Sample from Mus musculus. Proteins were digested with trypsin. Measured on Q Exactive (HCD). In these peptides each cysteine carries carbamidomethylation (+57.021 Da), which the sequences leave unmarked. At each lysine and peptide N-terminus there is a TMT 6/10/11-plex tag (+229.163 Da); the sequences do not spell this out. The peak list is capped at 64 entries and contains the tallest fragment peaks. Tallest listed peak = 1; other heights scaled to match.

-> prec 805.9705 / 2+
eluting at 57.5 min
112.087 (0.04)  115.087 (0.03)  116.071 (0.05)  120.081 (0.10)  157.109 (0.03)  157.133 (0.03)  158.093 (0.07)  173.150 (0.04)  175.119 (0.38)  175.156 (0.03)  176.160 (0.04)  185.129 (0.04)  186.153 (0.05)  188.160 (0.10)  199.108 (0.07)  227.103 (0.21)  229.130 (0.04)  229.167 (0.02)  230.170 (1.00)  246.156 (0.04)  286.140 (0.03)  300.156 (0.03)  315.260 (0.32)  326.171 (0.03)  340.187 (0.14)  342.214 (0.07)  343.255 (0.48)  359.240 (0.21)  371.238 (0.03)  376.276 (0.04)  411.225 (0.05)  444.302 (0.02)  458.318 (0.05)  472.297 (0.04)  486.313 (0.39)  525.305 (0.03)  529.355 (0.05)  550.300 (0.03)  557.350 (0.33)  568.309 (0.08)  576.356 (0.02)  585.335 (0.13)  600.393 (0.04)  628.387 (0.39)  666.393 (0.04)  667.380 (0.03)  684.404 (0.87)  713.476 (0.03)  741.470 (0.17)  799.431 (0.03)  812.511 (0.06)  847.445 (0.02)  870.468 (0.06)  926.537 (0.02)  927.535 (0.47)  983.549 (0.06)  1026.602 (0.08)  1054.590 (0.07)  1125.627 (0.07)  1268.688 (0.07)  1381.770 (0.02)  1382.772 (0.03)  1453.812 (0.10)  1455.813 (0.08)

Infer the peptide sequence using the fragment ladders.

The precursor at m/z 805.9705 with charge 2+ has a neutral mass of 1609.926 Da.

y series from the C-terminal end, starting value H2O + H+ (19.018):
y1 175.119: +156.101 = R
y2 246.156: +71.037 = A
y3 359.240: +113.084 = L/I
y5 585.335: +226.095 = a gap consistent with E + P
y6 684.404: +99.069 = V
y7 799.431: +115.027 = D
y8 870.468: +71.037 = A
y9 983.549: +113.081 = L/I
y10 1054.590: +71.041 = A
y11 1125.627: +71.037 = A
y12 1268.688: +143.061 = E(+14.02)
Delta mass, final y ion to intact peptide (MH+): 342.25 = L/I with the terminal +229.16

b series, N-terminal end first, starting from the mass of a proton (1.007):
b1 343.255: +342.248 = L/I with the terminal +229.16
b2 486.313: +143.058 = E(+14.02)
b3 557.350: +71.037 = A
b4 628.387: +71.037 = A
b5 741.470: +113.083 = L/I
b6 812.511: +71.041 = A
b7 927.535: +115.024 = D
b8 1026.602: +99.067 = V

These steps get as far as LE[+14.0157]AALADV[226.095]LAR, leaving the gaps open. I and L are not distinguished.

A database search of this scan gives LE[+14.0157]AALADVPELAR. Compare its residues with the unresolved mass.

- PE: calculated 226.095, observed 226.095
Total: 1609.924 Da calculated, 1609.926 Da from the precursor.

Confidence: probable
Interpreted peaks: y1 at 175.119; y2 at 246.156; y3 at 359.240; y5 at 585.335; y6 at 684.404; y7 at 799.431; y8 at 870.468; y9 at 983.549; y10 at 1054.590; y11 at 1125.627; y12 at 1268.688; b1 at 343.255; b2 at 486.313; b3 at 557.350; b4 at 628.387; b5 at 741.470; b6 at 812.511; b7 at 927.535; b8 at 1026.602; y1-H2O at 157.109; y1-NH3 at 158.093; y2-NH3 at 229.130; y3-NH3 at 342.214; y5-NH3 at 568.309; y6-H2O at 666.393; y6-NH3 at 667.380; a1 at 315.260; a2 at 458.318; a3 at 529.355; a4 at 600.393; a5 at 713.476; internal AL-CO at 157.133; internal AL at 185.129; internal PE-CO at 199.108; internal PE at 227.103; internal E[+14.0157]AA at 286.140; internal LAD at 300.156; internal VPE at 326.171; internal PEL at 340.187; internal PELA at 411.225; imm R-NH3 at 112.087; intact tag at 230.170